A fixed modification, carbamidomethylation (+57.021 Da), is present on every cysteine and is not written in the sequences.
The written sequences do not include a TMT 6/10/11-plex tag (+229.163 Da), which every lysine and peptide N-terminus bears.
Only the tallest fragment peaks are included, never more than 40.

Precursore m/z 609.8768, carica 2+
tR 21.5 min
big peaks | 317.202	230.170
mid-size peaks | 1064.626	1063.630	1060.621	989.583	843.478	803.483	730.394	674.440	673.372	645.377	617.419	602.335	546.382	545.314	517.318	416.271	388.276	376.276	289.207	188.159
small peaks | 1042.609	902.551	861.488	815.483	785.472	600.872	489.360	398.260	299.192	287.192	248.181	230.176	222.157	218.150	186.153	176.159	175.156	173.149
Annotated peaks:
y1 +K	376.276
y2 +L	489.360
y3 +G	546.382
y4 +A	617.419
y5 +G	674.440
y6 +E	803.483
y7 +V	902.551
b1 +S	317.202
b2 +V	416.271
b3 +E	545.314
b4 +G	602.335
b5 +A	673.372
b6 +G	730.394
b7 +L	843.478
y6-H2O	785.472
b2-H2O	398.260
a1	289.207
a2	388.276
a3	517.318
a5	645.377
a7	815.483
prec-H2O²⁺	600.872
tag ion	230.170
Matches:
1. SVEGAGLK (99%)
Elemental formula: C48[13C]8H97N11[15N]2O16
Error: +0.4 ppm
Explained intensity: 79%
Backbone bonds with an ion: 7 of 7
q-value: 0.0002
Organism: Rattus norvegicus
Neutral mass: 1217.739 Da
Stretches of unproven order: none

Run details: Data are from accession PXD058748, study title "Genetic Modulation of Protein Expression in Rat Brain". Material from Rattus norvegicus was analysed. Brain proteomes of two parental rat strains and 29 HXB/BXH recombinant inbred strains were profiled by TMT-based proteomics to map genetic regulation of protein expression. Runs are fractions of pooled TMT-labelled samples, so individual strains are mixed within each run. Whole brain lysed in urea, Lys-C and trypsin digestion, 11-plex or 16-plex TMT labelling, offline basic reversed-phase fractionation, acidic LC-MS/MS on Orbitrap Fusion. Conditions of this sample: material: whole brain. The digest was prepared with trypsin. Mass spectrometer Orbitrap Fusion, fragmentation HCD.